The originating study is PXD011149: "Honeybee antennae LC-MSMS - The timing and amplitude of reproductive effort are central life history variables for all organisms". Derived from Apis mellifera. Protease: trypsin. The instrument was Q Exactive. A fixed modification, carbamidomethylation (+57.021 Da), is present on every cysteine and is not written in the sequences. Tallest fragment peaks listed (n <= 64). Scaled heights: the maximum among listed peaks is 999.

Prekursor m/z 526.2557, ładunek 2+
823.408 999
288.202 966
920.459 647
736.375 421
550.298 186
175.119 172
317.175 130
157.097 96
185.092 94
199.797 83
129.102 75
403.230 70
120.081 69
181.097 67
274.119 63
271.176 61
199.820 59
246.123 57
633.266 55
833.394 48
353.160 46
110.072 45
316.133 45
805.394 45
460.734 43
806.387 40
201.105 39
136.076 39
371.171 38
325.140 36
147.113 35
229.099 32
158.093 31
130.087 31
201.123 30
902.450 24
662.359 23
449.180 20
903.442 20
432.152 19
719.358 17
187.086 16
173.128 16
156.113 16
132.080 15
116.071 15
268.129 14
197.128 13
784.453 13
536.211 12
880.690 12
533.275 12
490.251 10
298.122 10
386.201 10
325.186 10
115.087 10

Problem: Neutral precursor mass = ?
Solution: (m/z − 1.00728) × 2 = 1050.497 Da.

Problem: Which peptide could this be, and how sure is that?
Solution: MPSWFDLR [very strong, 99%]

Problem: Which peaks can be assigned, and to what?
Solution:
immonium F 120.08
internal PS-28 157.10
y1-17 158.09
y1 175.12
internal PS 185.09
a2 201.11
b2 229.10
internal SW-28 246.12
y2-17 271.18
internal SW 274.12
y2 288.20
b3-18 298.12
b3 316.13
internal PSW-18 353.16
internal PSW 371.17
y3-17 386.20
y3 403.23
internal WFD 449.18
y7(2+) 460.73
y4-17 533.28
internal SWFD 536.21
y4 550.30
internal PSWFD 633.27
y5 736.38
y6-18 805.39
y6-17 806.39
y6 823.41
y7-18 902.45
y7-17 903.44
y7 920.46

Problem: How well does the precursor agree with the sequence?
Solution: The mass error is +1.1 ppm, as the calculated m/z is 526.2551.